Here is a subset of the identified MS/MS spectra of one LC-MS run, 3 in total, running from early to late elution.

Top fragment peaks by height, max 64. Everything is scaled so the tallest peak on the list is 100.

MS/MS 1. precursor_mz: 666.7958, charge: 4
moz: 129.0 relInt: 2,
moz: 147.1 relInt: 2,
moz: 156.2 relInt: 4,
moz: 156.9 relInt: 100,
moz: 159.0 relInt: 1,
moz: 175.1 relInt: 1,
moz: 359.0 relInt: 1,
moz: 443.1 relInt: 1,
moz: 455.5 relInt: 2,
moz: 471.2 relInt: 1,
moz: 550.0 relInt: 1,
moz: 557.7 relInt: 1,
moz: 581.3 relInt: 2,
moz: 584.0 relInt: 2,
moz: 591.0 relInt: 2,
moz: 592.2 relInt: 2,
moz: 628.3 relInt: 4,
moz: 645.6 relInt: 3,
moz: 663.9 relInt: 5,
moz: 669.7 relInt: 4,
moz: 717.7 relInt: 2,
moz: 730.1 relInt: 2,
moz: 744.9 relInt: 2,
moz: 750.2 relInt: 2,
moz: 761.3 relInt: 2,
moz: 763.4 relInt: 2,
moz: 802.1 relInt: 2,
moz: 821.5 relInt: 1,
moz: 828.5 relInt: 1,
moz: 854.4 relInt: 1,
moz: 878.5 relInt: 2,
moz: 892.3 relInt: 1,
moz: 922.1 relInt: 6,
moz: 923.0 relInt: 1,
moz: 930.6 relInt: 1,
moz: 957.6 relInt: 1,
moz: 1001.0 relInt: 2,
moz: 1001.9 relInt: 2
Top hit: SSDSESASASSSGSERDAGPEPDKAPR
Estimated confidence: 0.90
Formula: C103H166N34O49
Calculated mass: 2663.1543 Da
Mass error: -0.1 ppm
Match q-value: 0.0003
Order not shown by the fragments: S1-A7, S8-A9, S10-R27
Peak assignments:
moz: 129.0 relInt: 2 assignment: n/a,
moz: 147.1 relInt: 2 assignment: n/a,
moz: 156.2 relInt: 4 assignment: n/a,
moz: 156.9 relInt: 100 assignment: b2-H2O+ or y1-H2O+,
moz: 159.0 relInt: 1 assignment: n/a,
moz: 175.1 relInt: 1 assignment: n/a,
moz: 359.0 relInt: 1 assignment: n/a,
moz: 443.1 relInt: 1 assignment: n/a,
moz: 455.5 relInt: 2 assignment: n/a,
moz: 471.2 relInt: 1 assignment: n/a,
moz: 550.0 relInt: 1 assignment: n/a,
moz: 557.7 relInt: 1 assignment: n/a,
moz: 581.3 relInt: 2 assignment: n/a,
moz: 584.0 relInt: 2 assignment: n/a,
moz: 591.0 relInt: 2 assignment: n/a,
moz: 592.2 relInt: 2 assignment: n/a,
moz: 628.3 relInt: 4 assignment: n/a,
moz: 645.6 relInt: 3 assignment: n/a,
moz: 663.9 relInt: 5 assignment: n/a,
moz: 669.7 relInt: 4 assignment: b15-H2O++,
moz: 717.7 relInt: 2 assignment: n/a,
moz: 730.1 relInt: 2 assignment: n/a,
moz: 744.9 relInt: 2 assignment: n/a,
moz: 750.2 relInt: 2 assignment: n/a,
moz: 761.3 relInt: 2 assignment: n/a,
moz: 763.4 relInt: 2 assignment: n/a,
moz: 802.1 relInt: 2 assignment: n/a,
moz: 821.5 relInt: 1 assignment: n/a,
moz: 828.5 relInt: 1 assignment: n/a,
moz: 854.4 relInt: 1 assignment: n/a,
moz: 878.5 relInt: 2 assignment: n/a,
moz: 892.3 relInt: 1 assignment: n/a,
moz: 922.1 relInt: 6 assignment: y18++,
moz: 923.0 relInt: 1 assignment: n/a,
moz: 930.6 relInt: 1 assignment: n/a,
moz: 957.6 relInt: 1 assignment: n/a,
moz: 1001.0 relInt: 2 assignment: y20++,
moz: 1001.9 relInt: 2 assignment: n/a

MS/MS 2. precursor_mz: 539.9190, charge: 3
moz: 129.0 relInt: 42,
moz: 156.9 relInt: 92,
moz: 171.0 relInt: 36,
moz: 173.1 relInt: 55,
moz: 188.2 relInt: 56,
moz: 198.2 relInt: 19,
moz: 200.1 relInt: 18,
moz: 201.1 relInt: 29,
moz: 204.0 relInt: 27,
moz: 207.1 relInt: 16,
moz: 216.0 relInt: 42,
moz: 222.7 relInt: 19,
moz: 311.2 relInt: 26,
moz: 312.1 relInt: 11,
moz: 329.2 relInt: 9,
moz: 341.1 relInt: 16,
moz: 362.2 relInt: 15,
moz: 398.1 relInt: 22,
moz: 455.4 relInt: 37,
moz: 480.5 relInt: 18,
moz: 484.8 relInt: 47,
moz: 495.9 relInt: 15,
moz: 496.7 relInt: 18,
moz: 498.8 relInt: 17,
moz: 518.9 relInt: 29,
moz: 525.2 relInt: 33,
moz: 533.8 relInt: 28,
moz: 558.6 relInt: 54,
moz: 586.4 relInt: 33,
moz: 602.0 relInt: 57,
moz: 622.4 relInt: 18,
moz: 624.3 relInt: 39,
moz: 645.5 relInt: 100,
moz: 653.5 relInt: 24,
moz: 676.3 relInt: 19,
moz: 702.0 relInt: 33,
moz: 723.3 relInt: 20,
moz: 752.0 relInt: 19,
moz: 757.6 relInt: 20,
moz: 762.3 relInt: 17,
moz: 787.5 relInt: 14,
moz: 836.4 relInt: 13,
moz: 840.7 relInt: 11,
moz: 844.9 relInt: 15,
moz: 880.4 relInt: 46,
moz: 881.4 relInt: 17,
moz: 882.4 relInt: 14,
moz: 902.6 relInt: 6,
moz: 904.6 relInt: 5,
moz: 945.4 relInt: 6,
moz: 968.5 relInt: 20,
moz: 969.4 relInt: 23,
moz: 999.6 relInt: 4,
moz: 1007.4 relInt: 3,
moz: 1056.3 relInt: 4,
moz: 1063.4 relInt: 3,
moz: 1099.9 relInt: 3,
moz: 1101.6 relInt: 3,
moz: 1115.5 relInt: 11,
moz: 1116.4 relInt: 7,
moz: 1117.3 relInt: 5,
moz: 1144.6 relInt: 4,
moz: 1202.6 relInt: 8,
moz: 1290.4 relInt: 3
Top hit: NTLSSFSSAHMGGHGK
Estimated confidence: 0.99
Formula: C67H104N22O23S
Calculated mass: 1616.7365 Da
Mass error: -0.8 ppm
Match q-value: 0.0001
Order not shown by the fragments: N1-T2, S7-A9, G15-K16
Peak assignments:
moz: 129.0 relInt: 42 assignment: y1-H2O+,
moz: 156.9 relInt: 92 assignment: n/a,
moz: 171.0 relInt: 36 assignment: y3++,
moz: 173.1 relInt: 55 assignment: n/a,
moz: 188.2 relInt: 56 assignment: a2+,
moz: 198.2 relInt: 19 assignment: b2-H2O+,
moz: 200.1 relInt: 18 assignment: n/a,
moz: 201.1 relInt: 29 assignment: n/a,
moz: 204.0 relInt: 27 assignment: y2+,
moz: 207.1 relInt: 16 assignment: n/a,
moz: 216.0 relInt: 42 assignment: b2+,
moz: 222.7 relInt: 19 assignment: n/a,
moz: 311.2 relInt: 26 assignment: b3-H2O+,
moz: 312.1 relInt: 11 assignment: n/a,
moz: 329.2 relInt: 9 assignment: b3+,
moz: 341.1 relInt: 16 assignment: y3+,
moz: 362.2 relInt: 15 assignment: y7++,
moz: 398.1 relInt: 22 assignment: y4+ or y8++,
moz: 455.4 relInt: 37 assignment: y5+,
moz: 480.5 relInt: 18 assignment: n/a,
moz: 484.8 relInt: 47 assignment: y10++,
moz: 495.9 relInt: 15 assignment: n/a,
moz: 496.7 relInt: 18 assignment: n/a,
moz: 498.8 relInt: 17 assignment: n/a,
moz: 518.9 relInt: 29 assignment: n/a,
moz: 525.2 relInt: 33 assignment: n/a,
moz: 533.8 relInt: 28 assignment: n/a,
moz: 558.6 relInt: 54 assignment: y11++,
moz: 586.4 relInt: 33 assignment: y6+,
moz: 602.0 relInt: 57 assignment: y12++,
moz: 622.4 relInt: 18 assignment: a6+,
moz: 624.3 relInt: 39 assignment: n/a,
moz: 645.5 relInt: 100 assignment: y13++,
moz: 653.5 relInt: 24 assignment: n/a,
moz: 676.3 relInt: 19 assignment: n/a,
moz: 702.0 relInt: 33 assignment: y14++,
moz: 723.3 relInt: 20 assignment: y7+,
moz: 752.0 relInt: 19 assignment: n/a,
moz: 757.6 relInt: 20 assignment: n/a,
moz: 762.3 relInt: 17 assignment: n/a,
moz: 787.5 relInt: 14 assignment: n/a,
moz: 836.4 relInt: 13 assignment: n/a,
moz: 840.7 relInt: 11 assignment: n/a,
moz: 844.9 relInt: 15 assignment: n/a,
moz: 880.4 relInt: 46 assignment: n/a,
moz: 881.4 relInt: 17 assignment: n/a,
moz: 882.4 relInt: 14 assignment: n/a,
moz: 902.6 relInt: 6 assignment: n/a,
moz: 904.6 relInt: 5 assignment: n/a,
moz: 945.4 relInt: 6 assignment: n/a,
moz: 968.5 relInt: 20 assignment: y10+,
moz: 969.4 relInt: 23 assignment: n/a,
moz: 999.6 relInt: 4 assignment: n/a,
moz: 1007.4 relInt: 3 assignment: n/a,
moz: 1056.3 relInt: 4 assignment: n/a,
moz: 1063.4 relInt: 3 assignment: n/a,
moz: 1099.9 relInt: 3 assignment: n/a,
moz: 1101.6 relInt: 3 assignment: n/a,
moz: 1115.5 relInt: 11 assignment: y11+,
moz: 1116.4 relInt: 7 assignment: y11+ isotope,
moz: 1117.3 relInt: 5 assignment: n/a,
moz: 1144.6 relInt: 4 assignment: n/a,
moz: 1202.6 relInt: 8 assignment: y12+,
moz: 1290.4 relInt: 3 assignment: n/a

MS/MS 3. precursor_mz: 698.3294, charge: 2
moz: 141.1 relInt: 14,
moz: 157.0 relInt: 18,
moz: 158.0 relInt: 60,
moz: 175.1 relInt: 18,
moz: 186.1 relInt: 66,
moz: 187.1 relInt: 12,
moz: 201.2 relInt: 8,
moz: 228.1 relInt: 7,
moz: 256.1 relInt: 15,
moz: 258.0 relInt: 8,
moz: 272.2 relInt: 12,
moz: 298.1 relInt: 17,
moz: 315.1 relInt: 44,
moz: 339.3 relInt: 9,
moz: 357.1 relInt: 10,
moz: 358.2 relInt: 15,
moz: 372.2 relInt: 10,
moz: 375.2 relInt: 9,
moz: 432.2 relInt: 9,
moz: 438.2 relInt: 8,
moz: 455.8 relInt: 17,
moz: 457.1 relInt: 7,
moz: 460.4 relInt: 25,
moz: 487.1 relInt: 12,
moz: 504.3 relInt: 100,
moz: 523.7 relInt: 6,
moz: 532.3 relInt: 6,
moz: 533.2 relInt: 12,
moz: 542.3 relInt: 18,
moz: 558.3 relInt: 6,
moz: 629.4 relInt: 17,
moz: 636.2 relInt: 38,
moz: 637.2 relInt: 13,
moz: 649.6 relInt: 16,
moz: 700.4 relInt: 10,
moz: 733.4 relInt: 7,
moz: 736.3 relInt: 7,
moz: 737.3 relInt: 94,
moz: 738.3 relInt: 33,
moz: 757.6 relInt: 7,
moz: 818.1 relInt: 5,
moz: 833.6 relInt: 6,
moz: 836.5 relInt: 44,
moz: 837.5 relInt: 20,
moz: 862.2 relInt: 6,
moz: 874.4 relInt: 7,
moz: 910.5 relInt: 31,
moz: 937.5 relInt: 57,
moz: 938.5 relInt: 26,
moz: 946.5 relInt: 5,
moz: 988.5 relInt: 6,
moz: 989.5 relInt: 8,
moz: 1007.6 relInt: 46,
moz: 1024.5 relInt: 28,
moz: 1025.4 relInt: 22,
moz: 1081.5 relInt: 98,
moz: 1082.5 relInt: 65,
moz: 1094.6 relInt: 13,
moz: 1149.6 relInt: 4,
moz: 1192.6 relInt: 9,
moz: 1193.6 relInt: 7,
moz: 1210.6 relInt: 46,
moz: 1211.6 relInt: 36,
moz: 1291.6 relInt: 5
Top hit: NAEGSTVTCTGSIR
Estimated confidence: 0.99
Formula: C54H94N18O23S
Calculated mass: 1394.6460 Da
Mass error: -1.2 ppm
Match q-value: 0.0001
Order not shown by the fragments: N1-A2, S12-I13
Peak assignments:
moz: 141.1 relInt: 14 assignment: n/a,
moz: 157.0 relInt: 18 assignment: y1-H2O+,
moz: 158.0 relInt: 60 assignment: a2+,
moz: 175.1 relInt: 18 assignment: y1+,
moz: 186.1 relInt: 66 assignment: b2+,
moz: 187.1 relInt: 12 assignment: n/a,
moz: 201.2 relInt: 8 assignment: n/a,
moz: 228.1 relInt: 7 assignment: n/a,
moz: 256.1 relInt: 15 assignment: n/a,
moz: 258.0 relInt: 8 assignment: n/a,
moz: 272.2 relInt: 12 assignment: n/a,
moz: 298.1 relInt: 17 assignment: b3-NH3+,
moz: 315.1 relInt: 44 assignment: b3+,
moz: 339.3 relInt: 9 assignment: n/a,
moz: 357.1 relInt: 10 assignment: n/a,
moz: 358.2 relInt: 15 assignment: y3-NH3+,
moz: 372.2 relInt: 10 assignment: b4+,
moz: 375.2 relInt: 9 assignment: y3+,
moz: 432.2 relInt: 9 assignment: y4+,
moz: 438.2 relInt: 8 assignment: n/a,
moz: 455.8 relInt: 17 assignment: n/a,
moz: 457.1 relInt: 7 assignment: n/a,
moz: 460.4 relInt: 25 assignment: y9-H2O++,
moz: 487.1 relInt: 12 assignment: n/a,
moz: 504.3 relInt: 100 assignment: n/a,
moz: 523.7 relInt: 6 assignment: n/a,
moz: 532.3 relInt: 6 assignment: n/a,
moz: 533.2 relInt: 12 assignment: y5+,
moz: 542.3 relInt: 18 assignment: b6-H2O+,
moz: 558.3 relInt: 6 assignment: n/a,
moz: 629.4 relInt: 17 assignment: n/a,
moz: 636.2 relInt: 38 assignment: y6+,
moz: 637.2 relInt: 13 assignment: y6+ isotope,
moz: 649.6 relInt: 16 assignment: n/a,
moz: 700.4 relInt: 10 assignment: n/a,
moz: 733.4 relInt: 7 assignment: n/a,
moz: 736.3 relInt: 7 assignment: n/a,
moz: 737.3 relInt: 94 assignment: y7+,
moz: 738.3 relInt: 33 assignment: y7+ isotope,
moz: 757.6 relInt: 7 assignment: n/a,
moz: 818.1 relInt: 5 assignment: n/a,
moz: 833.6 relInt: 6 assignment: n/a,
moz: 836.5 relInt: 44 assignment: y8+,
moz: 837.5 relInt: 20 assignment: y8+ isotope,
moz: 862.2 relInt: 6 assignment: n/a,
moz: 874.4 relInt: 7 assignment: n/a,
moz: 910.5 relInt: 31 assignment: n/a,
moz: 937.5 relInt: 57 assignment: y9+,
moz: 938.5 relInt: 26 assignment: y9+ isotope,
moz: 946.5 relInt: 5 assignment: b10-H2O+,
moz: 988.5 relInt: 6 assignment: n/a,
moz: 989.5 relInt: 8 assignment: n/a,
moz: 1007.6 relInt: 46 assignment: n/a,
moz: 1024.5 relInt: 28 assignment: y10+,
moz: 1025.4 relInt: 22 assignment: y10+ isotope,
moz: 1081.5 relInt: 98 assignment: y11+,
moz: 1082.5 relInt: 65 assignment: y11+ isotope,
moz: 1094.6 relInt: 13 assignment: n/a,
moz: 1149.6 relInt: 4 assignment: n/a,
moz: 1192.6 relInt: 9 assignment: y12-H2O+,
moz: 1193.6 relInt: 7 assignment: n/a,
moz: 1210.6 relInt: 46 assignment: y12+,
moz: 1211.6 relInt: 36 assignment: y12+ isotope,
moz: 1291.6 relInt: 5 assignment: n/a

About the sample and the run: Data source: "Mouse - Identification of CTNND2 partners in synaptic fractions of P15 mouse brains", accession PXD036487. Species sampled: Mus musculus. Sample details: strain: Swiss; material: brain synaptic membrane fraction; time: postnatal day 15. The proteins underwent trypsin digestion. Mass spectrometer: Orbitrap Fusion. Fragmentation method: HCD. Expect fragment mass errors of up to 0.5 m/z.